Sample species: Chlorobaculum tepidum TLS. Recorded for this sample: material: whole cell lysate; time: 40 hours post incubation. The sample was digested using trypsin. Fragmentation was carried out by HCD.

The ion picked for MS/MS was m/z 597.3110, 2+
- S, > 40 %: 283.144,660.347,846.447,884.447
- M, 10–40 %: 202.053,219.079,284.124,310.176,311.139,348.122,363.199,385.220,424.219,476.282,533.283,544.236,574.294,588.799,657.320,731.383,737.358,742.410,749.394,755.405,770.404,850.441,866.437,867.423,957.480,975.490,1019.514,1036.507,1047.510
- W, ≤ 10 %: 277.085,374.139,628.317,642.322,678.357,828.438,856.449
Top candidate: REEELLNYK
Probability correct: 0.99
Modified residues: none
Elemental formula: C52H84N14O18
Theoretical neutral mass: 1192.6088 Da
Matched intensity: 34%
Backbone bonds with an ion: 5 of 8
Source protein: DNA-directed RNA polymerase subunit alpha (rpoA, Q8KAJ8)
Precursor neutral mass: 1192.607 Da
Ion assignments: y(2) at 310.176; y(3) at 424.219; b(4) at 544.236; prec-17^2+ at 588.799; b(5) at 657.320; a(6) at 742.410; b(6) at 770.404; a(7) at 856.449; b(7)-18 at 866.437; b(7)-17 at 867.423; b(7) at 884.447; a(8) at 1019.514; b(8) at 1047.510
Further peaks fit a co-eluting peptide: SAGELYNDAVR (2+), giving y(5) at 574.294; y(6) at 737.358; y(7) at 850.441; y(9) at 1036.507